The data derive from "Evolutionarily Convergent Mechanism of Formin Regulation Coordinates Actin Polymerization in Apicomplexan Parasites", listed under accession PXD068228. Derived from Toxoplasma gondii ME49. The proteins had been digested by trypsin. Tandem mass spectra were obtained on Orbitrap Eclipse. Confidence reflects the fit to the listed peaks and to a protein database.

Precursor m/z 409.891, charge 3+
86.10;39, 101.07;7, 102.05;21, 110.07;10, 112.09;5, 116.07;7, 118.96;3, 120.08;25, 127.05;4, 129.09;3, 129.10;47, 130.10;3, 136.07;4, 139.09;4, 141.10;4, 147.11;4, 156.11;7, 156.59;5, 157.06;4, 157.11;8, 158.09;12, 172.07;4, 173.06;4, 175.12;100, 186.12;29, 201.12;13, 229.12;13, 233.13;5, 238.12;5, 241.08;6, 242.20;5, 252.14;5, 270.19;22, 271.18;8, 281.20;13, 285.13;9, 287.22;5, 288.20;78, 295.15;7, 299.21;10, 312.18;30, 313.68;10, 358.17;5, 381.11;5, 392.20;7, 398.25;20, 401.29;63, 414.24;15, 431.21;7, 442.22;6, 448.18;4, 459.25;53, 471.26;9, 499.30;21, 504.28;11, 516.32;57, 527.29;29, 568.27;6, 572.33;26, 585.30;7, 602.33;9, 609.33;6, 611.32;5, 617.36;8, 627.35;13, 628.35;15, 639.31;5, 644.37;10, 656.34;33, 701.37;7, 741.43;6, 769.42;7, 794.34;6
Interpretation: RLQEELFHR [99%]
Modified residues: none
Elemental formula: C54H86N18O15
Calculated mass: 1226.6520 Da
Intensity explained: 49%
Bonds covered: 7 of 8
Protein: Inner membrane complex protein IMC2A (IMC2A, S8G6H2)
Species: Toxoplasma gondii
Residues the ladder does not order: R1-L2
Identified fragments: 175.12 (y1+) | 312.18 (y2+) | 156.59 (y2++) | 459.25 (y3+) | 572.33 (y4+) | 701.37 (y5+) | 270.19 (b2+) | 398.25 (b3+) | 527.29 (b4+) | 656.34 (b5+) | 769.42 (b6+) | 157.11 (y1-H2O+) | 158.09 (y1-NH3+) | 295.15 (y2-NH3+) | 442.22 (y3-NH3+) | 639.31 (b5-NH3+) | 242.20 (a2+) | 499.30 (a4+) | 628.35 (a5+) | 741.43 (a6+) | 285.13 (internal FH) | 86.10 (Imm-L/I) | 101.07 (Imm-Q) | 102.05 (Imm-E) | 110.07 (Imm-H) | 112.09 (Imm-R-NH3) | 120.08 (Imm-F)